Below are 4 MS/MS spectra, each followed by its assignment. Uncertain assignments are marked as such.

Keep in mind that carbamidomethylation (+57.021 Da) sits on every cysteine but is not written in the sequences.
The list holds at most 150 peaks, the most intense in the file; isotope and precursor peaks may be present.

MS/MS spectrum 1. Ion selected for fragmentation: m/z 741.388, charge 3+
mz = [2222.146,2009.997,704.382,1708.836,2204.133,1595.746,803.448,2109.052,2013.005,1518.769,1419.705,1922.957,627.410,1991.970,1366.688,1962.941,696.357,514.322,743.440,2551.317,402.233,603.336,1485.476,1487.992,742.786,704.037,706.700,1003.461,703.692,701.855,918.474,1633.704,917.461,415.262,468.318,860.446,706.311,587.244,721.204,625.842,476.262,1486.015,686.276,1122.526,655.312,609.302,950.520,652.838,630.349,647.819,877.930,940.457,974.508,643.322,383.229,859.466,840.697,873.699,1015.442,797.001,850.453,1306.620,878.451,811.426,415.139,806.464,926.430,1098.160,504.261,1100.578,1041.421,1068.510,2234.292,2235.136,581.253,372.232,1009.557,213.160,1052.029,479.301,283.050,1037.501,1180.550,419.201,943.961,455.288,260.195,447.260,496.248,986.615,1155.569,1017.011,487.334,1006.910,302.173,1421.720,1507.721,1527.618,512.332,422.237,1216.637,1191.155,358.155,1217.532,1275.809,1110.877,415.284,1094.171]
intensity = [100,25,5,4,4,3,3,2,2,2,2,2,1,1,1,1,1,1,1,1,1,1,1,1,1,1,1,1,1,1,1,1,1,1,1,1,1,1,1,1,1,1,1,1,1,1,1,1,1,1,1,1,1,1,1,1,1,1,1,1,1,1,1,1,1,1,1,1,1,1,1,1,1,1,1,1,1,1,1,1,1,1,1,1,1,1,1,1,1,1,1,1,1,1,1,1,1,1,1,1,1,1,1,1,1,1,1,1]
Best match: IVSK(hib)IDDDKDGFVTVDELK
Conf.: possible, 40%
Also possible: none close
Explained peaks:
213.16 b2+
260.20 y2+
302.17 y5++
402.23 y7++
447.26 internal FVTV
504.26 y4+
514.32 b4+
603.34 y5+
625.84 y11++
627.41 b5+
703.69 y18+++
704.38 y6+
803.45 y7+
917.46 b16++
950.52 y8+
1100.58 b9+
1419.71 b12+
1518.77 b13+
1595.75 y14+
1708.84 y15+
1922.96 y16+
1962.94 b17+
1991.97 y17-H2O+
2010.00 y17+
2109.05 y18+
2222.15 precursor+

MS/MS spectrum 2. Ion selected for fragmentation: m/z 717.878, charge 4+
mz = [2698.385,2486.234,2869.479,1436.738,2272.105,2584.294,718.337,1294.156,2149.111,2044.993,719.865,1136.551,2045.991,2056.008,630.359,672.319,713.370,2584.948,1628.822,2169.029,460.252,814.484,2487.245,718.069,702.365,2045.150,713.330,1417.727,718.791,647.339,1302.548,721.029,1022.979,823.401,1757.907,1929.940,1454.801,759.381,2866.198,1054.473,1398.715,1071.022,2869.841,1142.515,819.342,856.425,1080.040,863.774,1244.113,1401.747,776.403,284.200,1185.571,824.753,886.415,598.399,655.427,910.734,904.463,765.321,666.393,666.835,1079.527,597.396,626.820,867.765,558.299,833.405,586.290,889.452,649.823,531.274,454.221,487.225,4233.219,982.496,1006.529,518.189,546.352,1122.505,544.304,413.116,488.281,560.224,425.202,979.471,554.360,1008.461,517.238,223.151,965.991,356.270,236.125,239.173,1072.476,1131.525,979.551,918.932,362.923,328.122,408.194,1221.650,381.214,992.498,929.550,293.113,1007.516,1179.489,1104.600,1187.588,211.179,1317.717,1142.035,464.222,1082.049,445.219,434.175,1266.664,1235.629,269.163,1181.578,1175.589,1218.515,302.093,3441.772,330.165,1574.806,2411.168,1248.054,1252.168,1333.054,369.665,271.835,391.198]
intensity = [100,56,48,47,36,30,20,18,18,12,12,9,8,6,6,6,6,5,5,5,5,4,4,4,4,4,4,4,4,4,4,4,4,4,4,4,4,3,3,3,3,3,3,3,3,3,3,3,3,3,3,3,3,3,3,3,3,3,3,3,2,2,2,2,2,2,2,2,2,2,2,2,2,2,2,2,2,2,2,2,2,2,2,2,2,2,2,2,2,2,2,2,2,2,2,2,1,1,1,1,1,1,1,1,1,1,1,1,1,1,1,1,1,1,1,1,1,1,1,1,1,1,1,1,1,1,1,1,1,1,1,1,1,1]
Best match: AVIVK(hib)NIDDGTSDRPYSHALVAGIDR
Conf.: possible, 40%
Also possible: none close
Explained peaks:
284.20 b3+
460.25 y4+
597.40 b5+
630.36 y6+
713.37 precursor-H2O++++
776.40 y14-H2O++
814.48 y8+
1022.98 y19++
1071.02 y20-NH3++
1079.53 y20++
1136.55 y21++
1454.80 y13+
1757.91 y16+
1929.94 y18+
2044.99 y19+
2045.99 y19+ M+1
2272.11 y21+
2486.23 y22+
2487.25 y22+ M+1
2698.39 y24+

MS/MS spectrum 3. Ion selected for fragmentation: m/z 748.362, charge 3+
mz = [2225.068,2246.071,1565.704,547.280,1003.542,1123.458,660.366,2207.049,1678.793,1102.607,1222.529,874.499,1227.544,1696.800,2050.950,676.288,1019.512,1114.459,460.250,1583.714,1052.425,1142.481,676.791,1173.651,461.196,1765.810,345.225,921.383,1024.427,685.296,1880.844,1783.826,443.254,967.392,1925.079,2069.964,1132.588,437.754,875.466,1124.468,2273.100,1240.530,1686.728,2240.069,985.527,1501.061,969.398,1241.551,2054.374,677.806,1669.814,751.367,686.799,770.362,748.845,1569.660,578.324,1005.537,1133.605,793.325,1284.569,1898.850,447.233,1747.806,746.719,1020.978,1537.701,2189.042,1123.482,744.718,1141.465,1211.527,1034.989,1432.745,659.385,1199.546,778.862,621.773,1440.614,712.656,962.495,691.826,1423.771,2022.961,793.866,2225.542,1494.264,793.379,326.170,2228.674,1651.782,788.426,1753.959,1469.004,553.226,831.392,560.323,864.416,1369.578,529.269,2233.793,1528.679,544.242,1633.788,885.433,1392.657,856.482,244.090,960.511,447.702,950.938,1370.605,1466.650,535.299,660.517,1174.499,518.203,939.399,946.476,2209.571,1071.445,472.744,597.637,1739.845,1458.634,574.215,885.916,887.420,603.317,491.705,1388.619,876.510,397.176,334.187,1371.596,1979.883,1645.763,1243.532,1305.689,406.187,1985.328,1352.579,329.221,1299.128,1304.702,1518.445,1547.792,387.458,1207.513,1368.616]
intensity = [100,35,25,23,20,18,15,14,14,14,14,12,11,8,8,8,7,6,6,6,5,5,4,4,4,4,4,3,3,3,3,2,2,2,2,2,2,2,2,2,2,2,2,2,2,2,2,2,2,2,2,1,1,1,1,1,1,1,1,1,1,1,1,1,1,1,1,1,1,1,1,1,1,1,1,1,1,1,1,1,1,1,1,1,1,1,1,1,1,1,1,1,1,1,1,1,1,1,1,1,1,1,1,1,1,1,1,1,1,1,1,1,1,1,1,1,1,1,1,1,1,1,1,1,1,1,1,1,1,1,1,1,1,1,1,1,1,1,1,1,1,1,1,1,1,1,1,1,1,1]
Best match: WLHNEDQM(ox)AVEK(hib)LSDGIR
Conf.: unlikely, 35%
Also possible: W(ox)LHNEDQMAVEK(hib)LSDGIR (unlikely, 25%); WLH(ox)NEDQMAVEK(hib)LSDGIR (unlikely, 25%)
Explained peaks (top candidate):
345.23 y3+
437.75 y7++
460.25 y4+
529.27 y5-H2O+
547.28 y5+
578.32 y10-H2O++
660.37 y6+
676.29 b11-H2O++
676.79 b11-H2O++ M+1
685.30 b11++
856.48 y7-H2O+
874.50 y7+
985.53 y8-H2O+
1003.54 y8+
1034.99 b17++
1052.43 b8-H2O+
1102.61 y9+
1123.46 b9-H2O+
1124.47 b9-H2O+ M+1
1141.47 b9+
1173.65 y10+
1222.53 b10-H2O+
1240.53 b10+
1369.58 b11+
1565.70 b12-H2O+
1583.71 b12+
1678.79 b13-H2O+
1696.80 b13+
1765.81 b14-H2O+
1783.83 b14+
1880.84 b15-H2O+
1898.85 b15+
2050.95 b17-H2O+

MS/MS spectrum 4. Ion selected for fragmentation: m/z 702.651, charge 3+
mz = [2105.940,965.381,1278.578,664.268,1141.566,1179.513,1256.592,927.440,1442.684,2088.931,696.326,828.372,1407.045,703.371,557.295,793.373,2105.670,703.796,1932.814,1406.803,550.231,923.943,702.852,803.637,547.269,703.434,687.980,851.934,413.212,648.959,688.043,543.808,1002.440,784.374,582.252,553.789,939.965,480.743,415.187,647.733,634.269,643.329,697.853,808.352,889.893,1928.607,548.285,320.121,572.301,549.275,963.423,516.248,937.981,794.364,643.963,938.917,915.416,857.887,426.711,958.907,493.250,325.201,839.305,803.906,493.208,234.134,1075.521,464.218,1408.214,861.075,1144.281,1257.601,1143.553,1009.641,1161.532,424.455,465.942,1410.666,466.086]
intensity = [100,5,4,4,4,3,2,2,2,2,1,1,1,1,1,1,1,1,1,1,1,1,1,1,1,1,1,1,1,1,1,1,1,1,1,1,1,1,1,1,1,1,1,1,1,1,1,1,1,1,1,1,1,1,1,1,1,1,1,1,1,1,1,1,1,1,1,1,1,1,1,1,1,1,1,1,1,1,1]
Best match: YPMEHGIVK(hib)DWNDMER
Conf.: possible, 40%
Also possible: none close
Explained peaks:
464.22 b8++
516.25 internal K(hib)DW
550.23 y4+
664.27 y5+
696.33 y10++
784.37 y12-H2O++
793.37 y12++
828.37 b7+
857.89 y13++
927.44 b8+
963.42 y15-NH3++
965.38 y7+
1141.57 b9+
1179.51 y8+
1256.59 b10+
1257.60 b10+ M+1
1278.58 y9+
1442.68 b11+
2105.94 precursor+

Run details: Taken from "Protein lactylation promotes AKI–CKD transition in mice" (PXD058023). The sample is from Mus musculus. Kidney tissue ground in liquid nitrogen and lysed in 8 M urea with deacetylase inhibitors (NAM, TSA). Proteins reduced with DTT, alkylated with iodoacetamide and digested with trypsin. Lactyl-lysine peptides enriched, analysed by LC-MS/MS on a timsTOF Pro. Peptides were produced with trypsin as the protease. Instrument | timsTOF Pro. Peaks come from MaxQuant's processed lists, in which most multiply charged fragments are given as 1+.